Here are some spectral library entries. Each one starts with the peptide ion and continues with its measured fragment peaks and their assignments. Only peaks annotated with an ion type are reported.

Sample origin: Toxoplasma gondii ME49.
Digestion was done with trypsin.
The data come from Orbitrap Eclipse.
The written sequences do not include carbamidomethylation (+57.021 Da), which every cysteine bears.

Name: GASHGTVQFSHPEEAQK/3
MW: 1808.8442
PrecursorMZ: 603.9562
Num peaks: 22
110.071 88 Imm-H
129.102 77 y1-H2O
147.113 32 y1
325.165 19 a4
353.158 21 b4
356.146 24 PEE internal
427.183 18 PEEA internal
532.260 39 y14³⁺
555.255 22 b11²⁺
587.278 29 y5-NH3
592.279 20 b7-H2O
668.308 22 b13²⁺
701.348 100 y6
720.345 21 b8-H2O
729.358 49 y13²⁺
732.832 40 b14²⁺
738.357 32 b8
768.356 30 b15²⁺
954.443 32 b10-H2O
972.452 34 b10
1091.497 18 b11-H2O
1183.548 21 y10-NH3
Match confidence: 0.99